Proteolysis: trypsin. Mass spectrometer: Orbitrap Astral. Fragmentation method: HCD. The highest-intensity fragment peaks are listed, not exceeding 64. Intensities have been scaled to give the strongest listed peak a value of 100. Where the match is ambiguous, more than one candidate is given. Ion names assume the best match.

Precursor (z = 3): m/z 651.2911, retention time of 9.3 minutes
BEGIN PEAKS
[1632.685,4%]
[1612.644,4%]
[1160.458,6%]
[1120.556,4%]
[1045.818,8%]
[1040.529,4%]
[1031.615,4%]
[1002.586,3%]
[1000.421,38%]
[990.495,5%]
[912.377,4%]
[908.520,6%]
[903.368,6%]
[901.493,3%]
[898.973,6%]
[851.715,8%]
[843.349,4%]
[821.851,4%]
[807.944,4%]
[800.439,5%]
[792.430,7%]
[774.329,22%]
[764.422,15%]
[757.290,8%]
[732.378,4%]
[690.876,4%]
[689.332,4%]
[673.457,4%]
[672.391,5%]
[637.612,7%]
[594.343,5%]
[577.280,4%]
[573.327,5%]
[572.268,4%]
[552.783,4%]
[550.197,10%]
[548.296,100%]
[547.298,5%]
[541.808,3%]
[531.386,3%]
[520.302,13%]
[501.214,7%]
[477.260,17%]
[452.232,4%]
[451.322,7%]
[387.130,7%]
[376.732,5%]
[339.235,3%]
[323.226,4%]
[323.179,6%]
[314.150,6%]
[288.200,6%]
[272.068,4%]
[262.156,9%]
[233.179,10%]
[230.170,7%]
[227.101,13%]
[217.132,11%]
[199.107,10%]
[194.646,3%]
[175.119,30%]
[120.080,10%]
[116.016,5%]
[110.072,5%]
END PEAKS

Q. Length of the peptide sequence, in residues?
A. Peptide length = 13 residues.

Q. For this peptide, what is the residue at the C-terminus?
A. Arginine, i.e. R.

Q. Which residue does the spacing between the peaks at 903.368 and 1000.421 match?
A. The gap is 97.053, which matches proline (P), residue mass 97.053.

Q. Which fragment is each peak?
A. 175.12: y1 +R, 774.33: y5, 903.37: y6 +E, 1000.42: y7 +P, 1160.46: y8 +C[Carbamidomethyl], 477.26: b2 +[TMTpro]-DG, 548.30: b3 +A, 792.43: b5 +PF, 757.29: y5-NH3, 520.30: a3, 199.11: int(PE-CO), 227.10: int(PE), 550.20: int(PEC[Carbamidomethyl]Y), 120.08: Imm-F

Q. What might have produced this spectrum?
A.
1. [TMTpro]-DGAPFC[Carbamidomethyl]PEC[Carbamidomethyl]YFER, probability 99%

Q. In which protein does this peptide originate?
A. Transforming growth factor beta-1-induced transcript 1 protein (TGFB1I1, O43294), residues 270 to 282.